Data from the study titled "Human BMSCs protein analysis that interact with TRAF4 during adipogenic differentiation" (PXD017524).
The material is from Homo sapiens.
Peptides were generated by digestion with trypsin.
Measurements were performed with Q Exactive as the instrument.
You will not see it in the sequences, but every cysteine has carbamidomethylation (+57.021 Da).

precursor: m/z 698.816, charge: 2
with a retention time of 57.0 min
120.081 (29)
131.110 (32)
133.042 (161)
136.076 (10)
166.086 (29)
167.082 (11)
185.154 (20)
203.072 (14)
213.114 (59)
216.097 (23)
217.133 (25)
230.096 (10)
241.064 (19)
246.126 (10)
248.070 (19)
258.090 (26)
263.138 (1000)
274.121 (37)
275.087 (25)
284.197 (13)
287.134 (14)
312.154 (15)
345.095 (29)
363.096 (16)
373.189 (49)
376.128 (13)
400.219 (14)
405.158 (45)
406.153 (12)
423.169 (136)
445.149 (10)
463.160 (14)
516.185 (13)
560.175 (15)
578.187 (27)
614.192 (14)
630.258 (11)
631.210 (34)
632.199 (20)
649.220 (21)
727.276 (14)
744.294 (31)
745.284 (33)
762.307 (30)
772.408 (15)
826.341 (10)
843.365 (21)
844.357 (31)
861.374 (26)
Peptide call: DSCNTALVLCPF
Posterior probability: 99%
Other candidates: -
Chemical formula: C59H93N15O20S2 | Theoretical neutral mass: 1395.6163 Da | Cleavages seen: 8 of 11 | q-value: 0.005 | Neutral mass: 1395.617 Da | Order not shown by the fragments: D1-C3, N4-T5
What each peak is: {"y1": 166.086, "y2": 263.138, "y3": 423.169, "b3": 363.096, "b5": 578.187, "b6": 649.220, "b7": 762.307, "b8": 861.374, "y3-H2O": 405.158, "b5-H2O": 560.175, "b6-H2O": 631.210, "b6-NH3": 632.199, "b7-H2O": 744.294, "b7-NH3": 745.284, "b8-H2O": 843.365, "b8-NH3": 844.357, "int. NT": 216.097, "int. CP-CO": 230.096, "int. LC-CO": 246.126, "int. SC": 248.070, "int. CP": 258.090, "int. LC": 274.121, "int. ALV": 284.197, "int. NTA": 287.134, "int. VLC": 373.189, "int. CNT": 376.128, "int. NTAL": 400.219, "int. SCNT": 463.160, "immonium F": 120.081, "immonium C(cam)": 133.042}